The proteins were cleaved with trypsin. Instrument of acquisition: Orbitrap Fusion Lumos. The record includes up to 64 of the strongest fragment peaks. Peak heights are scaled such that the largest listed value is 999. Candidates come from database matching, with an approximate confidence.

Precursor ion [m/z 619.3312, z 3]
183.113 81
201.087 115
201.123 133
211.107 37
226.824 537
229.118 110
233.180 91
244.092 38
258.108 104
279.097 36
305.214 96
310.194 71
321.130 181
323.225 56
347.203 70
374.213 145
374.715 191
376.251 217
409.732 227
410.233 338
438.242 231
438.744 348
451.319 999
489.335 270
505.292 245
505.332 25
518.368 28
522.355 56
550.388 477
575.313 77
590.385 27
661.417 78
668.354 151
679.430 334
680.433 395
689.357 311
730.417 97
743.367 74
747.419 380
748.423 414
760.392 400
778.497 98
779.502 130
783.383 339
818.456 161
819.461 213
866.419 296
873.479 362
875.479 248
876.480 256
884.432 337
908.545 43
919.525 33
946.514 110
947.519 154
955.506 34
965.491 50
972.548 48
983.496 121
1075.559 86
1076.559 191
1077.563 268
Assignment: (tmtpro)-AQ(deam)YDTVLANEVTAR
Confidence in the match: 0.99
Modified residues: a TMTpro tag on the N-terminus and deamidation on Q2
Monoisotopic mass: 1854.9648 Da
Explained intensity: 27%
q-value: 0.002
Peak assignments:
760.392,y7
873.479,y8
783.383,b4
884.432,b5
689.357,y6
866.419,b5-H2O
505.292,b2
376.251,b1
668.354,b3
983.496,b6
305.214,cleaved tag
575.313,y5
743.367,y7-NH3
347.203,y3
965.491,b6-H2O
972.548,y9
955.506,a6